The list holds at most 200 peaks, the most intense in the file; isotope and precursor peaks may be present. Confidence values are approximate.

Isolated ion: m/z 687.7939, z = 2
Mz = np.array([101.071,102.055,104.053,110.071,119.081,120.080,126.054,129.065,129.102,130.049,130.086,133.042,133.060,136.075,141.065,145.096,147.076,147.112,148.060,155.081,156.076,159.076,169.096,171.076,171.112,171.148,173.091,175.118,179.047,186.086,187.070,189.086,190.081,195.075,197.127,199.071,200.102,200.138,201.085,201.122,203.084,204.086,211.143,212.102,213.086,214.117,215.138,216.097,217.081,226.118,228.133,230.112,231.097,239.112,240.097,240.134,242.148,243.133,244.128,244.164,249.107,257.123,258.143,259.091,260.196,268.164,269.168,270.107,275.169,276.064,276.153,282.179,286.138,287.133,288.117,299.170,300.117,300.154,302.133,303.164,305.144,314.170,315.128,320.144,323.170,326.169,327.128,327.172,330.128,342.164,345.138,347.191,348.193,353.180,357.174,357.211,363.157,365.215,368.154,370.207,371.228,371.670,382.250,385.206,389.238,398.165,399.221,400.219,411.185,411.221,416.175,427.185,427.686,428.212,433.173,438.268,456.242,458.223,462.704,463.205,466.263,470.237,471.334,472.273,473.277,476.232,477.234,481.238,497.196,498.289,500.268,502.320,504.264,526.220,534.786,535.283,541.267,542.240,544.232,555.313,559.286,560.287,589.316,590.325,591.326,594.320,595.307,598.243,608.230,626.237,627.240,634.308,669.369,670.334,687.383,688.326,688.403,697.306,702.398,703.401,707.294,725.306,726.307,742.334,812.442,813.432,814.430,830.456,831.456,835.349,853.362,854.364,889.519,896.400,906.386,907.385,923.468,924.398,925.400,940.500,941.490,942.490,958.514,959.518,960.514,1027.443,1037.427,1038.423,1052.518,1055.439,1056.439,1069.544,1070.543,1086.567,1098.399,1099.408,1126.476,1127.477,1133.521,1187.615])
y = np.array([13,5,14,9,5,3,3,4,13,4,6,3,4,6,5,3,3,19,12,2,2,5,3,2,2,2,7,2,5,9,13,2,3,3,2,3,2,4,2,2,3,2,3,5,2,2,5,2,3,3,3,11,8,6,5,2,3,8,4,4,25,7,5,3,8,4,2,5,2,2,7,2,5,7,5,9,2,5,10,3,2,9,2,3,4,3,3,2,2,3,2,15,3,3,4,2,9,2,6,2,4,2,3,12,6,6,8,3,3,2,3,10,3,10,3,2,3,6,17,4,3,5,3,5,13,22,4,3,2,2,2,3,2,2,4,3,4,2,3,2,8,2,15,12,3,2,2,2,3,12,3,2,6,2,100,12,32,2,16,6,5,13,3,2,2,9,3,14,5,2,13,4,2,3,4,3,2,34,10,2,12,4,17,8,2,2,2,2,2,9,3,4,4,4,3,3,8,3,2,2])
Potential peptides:
#1 HTEEEVQAMATE: 99%
PTMs: none | Mass error: -2.7 ppm | Intensity explained: 28% | Backbone bonds with an ion: 10 of 11 | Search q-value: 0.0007 | Protein match: 60S ribosomal protein L26-like (LOC116287113, A0A6P8H2F9) | Measured neutral mass: 1373.573 Da | Order taken from the database: H1-T2
Fragment ions:
Q immonium	101.071
E immonium	102.055
M immonium	104.053
H immonium	110.071
y1-H2O	130.049
y1	148.060
y2-H2O	231.097
b2	239.112
y2	249.107
internal VQA	299.170
y3-H2O	302.133
y3	320.144
internal EVQ	357.174
b6++	363.157
b3	368.154
b7++	427.185
b7++ iso1	427.686
internal EVQA	428.212
y4-H2O	433.173
b8++	462.704
b8++ iso1	463.205
b4	497.196
a5	598.243
b5-H2O	608.230
b5	626.237
b5 iso1	627.240
a6	697.306
b6-H2O	707.294
b6	725.306
b6 iso1	726.307
b7-H2O	835.349
b7	853.362
b7 iso1	854.364
a8	896.400
b8-H2O	906.386
b8-H2O iso1	907.385
b8	924.398
b8 iso1	925.400
a9	1027.443
b9-H2O	1037.427
b9-H2O iso1	1038.423
b9	1055.439
b9 iso1	1056.439
b10	1126.476
b10 iso1	1127.477

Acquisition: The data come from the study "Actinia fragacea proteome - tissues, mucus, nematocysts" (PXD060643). The origin of the sample is Actinia fragacea. Conditions of this sample: extract: SDT buffer protein extract, trypsin digest. Proteins were subjected to digestion with trypsin. The instrument used was Q Exactive HF.